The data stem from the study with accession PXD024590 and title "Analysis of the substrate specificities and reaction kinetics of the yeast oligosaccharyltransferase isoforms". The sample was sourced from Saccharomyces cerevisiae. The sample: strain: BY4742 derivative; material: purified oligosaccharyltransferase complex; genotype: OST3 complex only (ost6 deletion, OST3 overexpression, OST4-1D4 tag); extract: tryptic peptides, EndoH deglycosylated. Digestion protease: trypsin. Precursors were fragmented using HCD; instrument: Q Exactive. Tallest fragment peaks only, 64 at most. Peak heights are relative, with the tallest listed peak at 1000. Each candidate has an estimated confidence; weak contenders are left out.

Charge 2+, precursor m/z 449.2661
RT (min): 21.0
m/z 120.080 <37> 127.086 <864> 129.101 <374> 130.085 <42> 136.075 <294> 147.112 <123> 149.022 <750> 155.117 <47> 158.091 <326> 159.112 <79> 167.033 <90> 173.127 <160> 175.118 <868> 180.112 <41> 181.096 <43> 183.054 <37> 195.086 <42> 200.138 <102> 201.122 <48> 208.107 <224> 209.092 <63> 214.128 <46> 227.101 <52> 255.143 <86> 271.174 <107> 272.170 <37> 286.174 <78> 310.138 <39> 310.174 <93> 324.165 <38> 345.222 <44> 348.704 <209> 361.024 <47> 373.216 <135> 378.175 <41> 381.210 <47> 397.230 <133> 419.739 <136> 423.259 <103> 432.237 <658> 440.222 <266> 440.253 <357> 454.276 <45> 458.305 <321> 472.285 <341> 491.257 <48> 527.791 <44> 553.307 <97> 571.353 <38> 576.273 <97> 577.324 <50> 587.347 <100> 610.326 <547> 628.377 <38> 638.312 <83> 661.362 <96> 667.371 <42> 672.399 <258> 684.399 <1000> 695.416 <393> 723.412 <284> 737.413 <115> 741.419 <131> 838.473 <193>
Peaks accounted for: 158.09 (y1-NH3+), 175.12 (y1+), 214.13 (b1+), 271.17 (y2-NH3+), 345.22 (y3+), 440.22 (b3+), 458.31 (y4+), 553.31 (b4+), 587.35 (y5+), 610.33 (b5+), 667.37 (y6-NH3+), 684.40 (y6+), 695.42 (a6+), 723.41 (b6+)
Rank 1: [Carbamidomethyl]-RPELGLR
Reliability: 85%
Modifications: carbamidomethylation on the N-terminus
Calculated monoisotopic mass: 896.5192 Da
Precursor mass error: -1.7 ppm
Bonds covered: 6 of 6
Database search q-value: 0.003
Protein: Dolichyl-diphosphooligosaccharide--protein glycosyltransferase subunit STT3 (STT3, P39007)
Precursor neutral mass: 896.518 Da